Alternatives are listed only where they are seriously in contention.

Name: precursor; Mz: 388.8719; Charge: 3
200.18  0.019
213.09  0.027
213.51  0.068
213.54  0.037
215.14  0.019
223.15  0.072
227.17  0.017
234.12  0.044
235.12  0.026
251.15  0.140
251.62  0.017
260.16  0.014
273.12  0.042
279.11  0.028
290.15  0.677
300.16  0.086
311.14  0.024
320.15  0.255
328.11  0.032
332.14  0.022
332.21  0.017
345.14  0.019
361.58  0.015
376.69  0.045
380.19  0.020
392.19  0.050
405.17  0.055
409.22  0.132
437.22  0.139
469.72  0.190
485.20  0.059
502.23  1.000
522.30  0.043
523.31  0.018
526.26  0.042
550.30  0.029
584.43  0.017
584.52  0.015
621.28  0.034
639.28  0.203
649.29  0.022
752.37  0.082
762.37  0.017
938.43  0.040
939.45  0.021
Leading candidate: IIGELHPDDR
Estimated probability: 0.99
Mods: none
Chemical formula: C50H81N15O17
Monoisotopic mass: 1163.5935 Da
Cleavages seen: 7 of 9
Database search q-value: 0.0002
Specificity: one end was not made by the enzyme
Peak assignments:
200.18  0.019 <?>
213.09  0.027 <?>
213.51  0.068 <?>
213.54  0.037 <?>
215.14  0.019 <?>
223.15  0.072 <?>
227.17  0.017 <?>
234.12  0.044 <?>
235.12  0.026 <HP internal>
251.15  0.140 <LH internal>
251.62  0.017 <y4++>
260.16  0.014 <?>
273.12  0.042 <y2-NH3+>
279.11  0.028 <?>
290.15  0.677 <y2+>
300.16  0.086 <?>
311.14  0.024 <y5-H2O++>
320.15  0.255 <y5++>
328.11  0.032 <?>
332.14  0.022 <?>
332.21  0.017 <?>
345.14  0.019 <?>
361.58  0.015 <?>
376.69  0.045 <y6++>
380.19  0.020 <?>
392.19  0.050 <?>
405.17  0.055 <y3+>
409.22  0.132 <?>
437.22  0.139 <?>
469.72  0.190 <y8++>
485.20  0.059 <y4-NH3+>
502.23  1.000 <y4+>
522.30  0.043 <?>
523.31  0.018 <?>
526.26  0.042 <y9++>
550.30  0.029 <?>
584.43  0.017 <?>
584.52  0.015 <?>
621.28  0.034 <y5-H2O+>
639.28  0.203 <y5+>
649.29  0.022 <?>
752.37  0.082 <y6+>
762.37  0.017 <?>
938.43  0.040 <y8+>
939.45  0.021 <?>

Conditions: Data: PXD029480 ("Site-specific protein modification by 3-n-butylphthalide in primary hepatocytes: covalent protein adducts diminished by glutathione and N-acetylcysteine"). The sample analysed here came from Rattus norvegicus. Protease for the digest: trypsin. Instrument of acquisition: Q Exactive HF-X.